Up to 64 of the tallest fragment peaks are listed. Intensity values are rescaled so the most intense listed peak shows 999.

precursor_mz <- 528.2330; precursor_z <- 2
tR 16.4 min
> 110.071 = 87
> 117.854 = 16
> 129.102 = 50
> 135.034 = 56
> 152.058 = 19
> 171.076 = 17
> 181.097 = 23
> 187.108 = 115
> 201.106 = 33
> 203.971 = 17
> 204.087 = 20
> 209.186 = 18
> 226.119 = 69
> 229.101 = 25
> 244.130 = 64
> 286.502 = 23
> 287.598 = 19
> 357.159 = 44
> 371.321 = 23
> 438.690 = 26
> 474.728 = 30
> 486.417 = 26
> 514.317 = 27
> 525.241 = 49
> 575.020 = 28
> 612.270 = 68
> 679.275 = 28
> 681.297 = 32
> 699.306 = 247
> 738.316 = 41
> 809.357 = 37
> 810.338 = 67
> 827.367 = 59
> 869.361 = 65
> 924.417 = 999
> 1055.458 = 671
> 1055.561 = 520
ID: MPQSSGSHGPA
ID confidence: 0.99
Not ruled out: none in contention
Modified residues: none; Elemental formula: C42H66N14O16S; Mass error: +1.2 ppm; Intensity explained: 73%; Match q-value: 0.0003; Taxon: Homo sapiens; Residues whose order the peaks leave open: G6-H8, P10-A11
Interpreted peaks: 110.071: immonium H; 187.108: y2; 201.106: a2; 226.119: y3-18; 229.101: b2; 244.130: y3; 357.159: b3; 525.241: y6; 612.270: y7; 681.297: y8-18; 699.306: y8; 809.357: y9-18; 810.338: y9-17; 827.367: y9; 869.361: b9; 924.417: y10; 1055.458: p

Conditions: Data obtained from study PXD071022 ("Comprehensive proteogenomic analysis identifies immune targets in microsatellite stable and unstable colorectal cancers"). Organism(s): Homo sapiens. The sample: material: primary tumor tissue (colon); clinical group: colorectal adenocarcinoma; extract: HLA class I peptides (W6/32 immunoprecipitation). The experiment did not involve protease digestion of the sample. Mass spectrometer used: Orbitrap Ascend.